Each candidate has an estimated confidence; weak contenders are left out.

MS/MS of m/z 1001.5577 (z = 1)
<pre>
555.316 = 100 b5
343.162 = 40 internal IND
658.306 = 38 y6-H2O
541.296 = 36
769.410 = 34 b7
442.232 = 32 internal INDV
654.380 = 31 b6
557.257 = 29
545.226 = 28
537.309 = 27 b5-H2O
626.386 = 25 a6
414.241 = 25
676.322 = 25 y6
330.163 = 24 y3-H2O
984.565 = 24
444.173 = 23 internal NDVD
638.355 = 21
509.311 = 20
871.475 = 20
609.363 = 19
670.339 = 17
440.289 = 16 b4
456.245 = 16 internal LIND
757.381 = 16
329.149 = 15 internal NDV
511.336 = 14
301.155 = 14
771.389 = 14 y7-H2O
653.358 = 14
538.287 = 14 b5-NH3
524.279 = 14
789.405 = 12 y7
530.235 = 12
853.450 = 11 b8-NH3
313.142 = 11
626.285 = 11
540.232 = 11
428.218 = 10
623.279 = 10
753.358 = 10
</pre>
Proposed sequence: VLINDVDTL
Posterior probability: 99%
Also possible: -
PTMs: none
Error: +6.3 ppm
Matched intensity: 56%
Bonds covered: 6 of 8
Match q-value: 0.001

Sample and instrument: The sample comes from Homo sapiens. Keep in mind that nobody digested this sample with a protease before measuring it. What were the spectra measured on? timsTOF SCP.